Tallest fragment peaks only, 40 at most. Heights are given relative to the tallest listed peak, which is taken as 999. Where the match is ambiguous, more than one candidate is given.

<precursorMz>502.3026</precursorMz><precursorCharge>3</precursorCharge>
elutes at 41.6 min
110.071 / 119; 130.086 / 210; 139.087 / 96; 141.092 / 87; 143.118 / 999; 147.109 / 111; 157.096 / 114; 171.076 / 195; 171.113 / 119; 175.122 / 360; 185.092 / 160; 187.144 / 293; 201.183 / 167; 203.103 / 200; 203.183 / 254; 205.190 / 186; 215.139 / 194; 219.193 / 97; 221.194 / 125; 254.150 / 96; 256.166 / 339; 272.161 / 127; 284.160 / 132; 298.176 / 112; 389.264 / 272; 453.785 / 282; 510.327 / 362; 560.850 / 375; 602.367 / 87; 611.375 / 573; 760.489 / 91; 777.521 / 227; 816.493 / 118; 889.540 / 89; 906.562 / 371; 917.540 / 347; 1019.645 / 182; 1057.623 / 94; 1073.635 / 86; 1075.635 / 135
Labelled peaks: [(777.521, "y4"), (389.264, "y4(2+)"), (906.562, "y5"), (453.785, "y5(2+)"), (1019.645, "y6"), (510.327, "y6(2+)"), (560.850, "y7(2+)"), (611.375, "y8(2+)"), (171.076, "b2"), (284.160, "b3"), (760.489, "y4-17"), (889.540, "y5-17"), (602.367, "y8-18(2+)"), (256.166, "a3"), (143.118, "internal GI-28"), (171.113, "internal GI"), (185.092, "internal TT-18"), (187.144, "internal IT-28"), (203.103, "internal TT"), (215.139, "internal IT"), (254.150, "internal GIT-18"), (272.161, "internal GIT")]
Peptide call: [Acetyl]-AGITTIEAVK[iTRAQ8plex]R, probability 99%
Elemental formula: C59[13C]7H117N18[15N]O20
Calculated monoisotopic mass: 1503.8927 Da
Error: -4.5 ppm
Intensity explained: 67%
Backbone bonds with an ion: 6 of 10
Protein: Tropomyosin alpha-4 chain (TPM3, A0A452F0K7)
Location: 2-12
Residues whose order the peaks leave open: A1-G2, A8-R11

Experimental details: organism=Capra hircus. Recorded for this sample: strain: Anhui white goat; material: ovary; itraq mix: prepubertal and pubertal ovaries. Proteins were subjected to digestion with trypsin. Recorded on Q Exactive HF.